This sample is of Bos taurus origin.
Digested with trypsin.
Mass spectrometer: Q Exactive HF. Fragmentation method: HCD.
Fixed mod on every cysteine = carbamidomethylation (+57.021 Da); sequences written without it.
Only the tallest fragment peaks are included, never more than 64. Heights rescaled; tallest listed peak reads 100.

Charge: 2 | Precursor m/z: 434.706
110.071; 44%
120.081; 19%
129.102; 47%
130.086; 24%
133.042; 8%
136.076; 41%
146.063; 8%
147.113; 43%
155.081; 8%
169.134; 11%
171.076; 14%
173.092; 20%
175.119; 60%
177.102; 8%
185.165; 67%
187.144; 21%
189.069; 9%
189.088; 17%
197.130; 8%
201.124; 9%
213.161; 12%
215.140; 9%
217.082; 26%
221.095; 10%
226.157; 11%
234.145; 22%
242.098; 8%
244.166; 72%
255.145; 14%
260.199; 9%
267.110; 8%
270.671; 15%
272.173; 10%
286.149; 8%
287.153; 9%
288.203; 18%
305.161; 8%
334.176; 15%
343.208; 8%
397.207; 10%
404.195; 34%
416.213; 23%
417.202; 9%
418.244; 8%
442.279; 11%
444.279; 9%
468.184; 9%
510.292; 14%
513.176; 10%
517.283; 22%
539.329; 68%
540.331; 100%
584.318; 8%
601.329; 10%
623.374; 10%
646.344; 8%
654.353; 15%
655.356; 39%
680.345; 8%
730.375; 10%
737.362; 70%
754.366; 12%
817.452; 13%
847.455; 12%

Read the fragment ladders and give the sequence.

The precursor has m/z 434.706 and charge 2+, which gives a neutral mass of 867.397 Da.

y series, C-terminal residue first, counted from water plus a proton (19.018):
y1 147.113: +128.095 = K
y2 244.166: +97.053 = P
y3 404.195: +160.029 = C(+57.02)
y4 517.283: +113.088 = L/I
y5 680.345: +163.062 = Y
y6 737.362: +57.017 = G
Interval from the last y ion to the full peptide (MH+): 131.04 = M

Peptide: MGYLCPK | calculated mass: 867.398 Da. These steps cannot tell L from I.

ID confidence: 99%
Fragment annotation: 147.11 [y1], 244.17 [y2], 404.20 [y3], 517.28 [y4], 680.35 [y5], 737.36 [y6], 189.07 [b2], 129.10 [y1-H2O], 130.09 [y1-NH3], 226.16 [y2-H2O], 334.18 [int(GYL)], 133.04 [immonium C(cam)], 136.08 [immonium Y]